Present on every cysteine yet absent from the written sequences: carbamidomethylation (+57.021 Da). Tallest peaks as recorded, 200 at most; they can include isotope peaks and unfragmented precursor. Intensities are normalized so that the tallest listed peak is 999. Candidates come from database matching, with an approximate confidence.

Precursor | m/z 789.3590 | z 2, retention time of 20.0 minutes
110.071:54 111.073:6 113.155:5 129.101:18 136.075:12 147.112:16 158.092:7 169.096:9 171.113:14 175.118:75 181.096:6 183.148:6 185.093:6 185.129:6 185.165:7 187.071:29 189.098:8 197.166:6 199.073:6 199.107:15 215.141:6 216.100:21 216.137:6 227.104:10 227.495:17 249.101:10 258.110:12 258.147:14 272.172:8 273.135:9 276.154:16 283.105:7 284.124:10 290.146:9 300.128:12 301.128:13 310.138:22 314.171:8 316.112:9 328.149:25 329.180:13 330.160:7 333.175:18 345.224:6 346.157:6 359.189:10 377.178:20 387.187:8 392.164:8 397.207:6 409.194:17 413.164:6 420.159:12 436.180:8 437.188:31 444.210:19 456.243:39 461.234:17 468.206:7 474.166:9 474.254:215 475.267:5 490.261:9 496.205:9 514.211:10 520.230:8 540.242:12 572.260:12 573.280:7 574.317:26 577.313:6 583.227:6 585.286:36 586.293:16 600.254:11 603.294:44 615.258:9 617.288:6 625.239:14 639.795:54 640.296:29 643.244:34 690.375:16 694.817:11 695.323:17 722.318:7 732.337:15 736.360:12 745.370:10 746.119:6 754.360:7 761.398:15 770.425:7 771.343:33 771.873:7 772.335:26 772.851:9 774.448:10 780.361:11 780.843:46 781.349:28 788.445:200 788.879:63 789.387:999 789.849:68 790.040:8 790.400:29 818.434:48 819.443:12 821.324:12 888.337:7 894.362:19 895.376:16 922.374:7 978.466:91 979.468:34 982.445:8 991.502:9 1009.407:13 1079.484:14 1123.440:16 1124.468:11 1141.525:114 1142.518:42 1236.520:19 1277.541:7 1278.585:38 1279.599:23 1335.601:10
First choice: NGQHYCGASLISDR
Est. probability: 99%
Precursor error: -1.1 ppm
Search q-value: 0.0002
From protein: Transmembrane protease serine (TMPRSS11BNL, A0A3Q1MRJ0)
Residues: 205-218
Species: Bos taurus
Measured neutral mass: 1576.703 Da
Residues whose order the peaks leave open: G2-Q3, G7-A8, S9-L10
Identified fragments: 175.118 = y1 | 290.146 = y2 | 377.178 = y3 | 490.261 = y4 | 690.375 = y6 | 818.434 = y8 | 978.466 = y9 | 1141.525 = y10 | 1278.585 = y11 | 639.795 = y11^2 | 732.337 = y13^2 | 300.128 = b3 | 437.188 = b4 | 600.254 = b5 | 888.337 = b8 | 158.092 = y1-17 | 694.817 = y12-18^2 | 283.105 = b3-17 | 420.159 = b4-17 | 583.227 = b5-17 | 409.194 = a4 | 780.361 = precursor-18^2 | 780.843 = precursor-17^2 | 216.100 = int. GAS | 329.180 = int. GASL | 110.071 = imm H | 136.075 = imm Y | 111.073 = imm H M+1 | 640.296 = y11^2 M+1 | 695.323 = y12-18^2 M+1 | 781.349 = precursor-17^2 M+1 | 819.443 = y8 M+1 | 979.468 = y9 M+1 | 1279.599 = y11 M+1

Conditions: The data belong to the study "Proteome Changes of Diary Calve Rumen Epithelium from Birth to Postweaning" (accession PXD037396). Sample from Bos taurus. Experimental condition: strain: Holstein; material: rumen epithelium. Digestion was done with trypsin. Fragmentation: HCD; instrument: Q Exactive HF.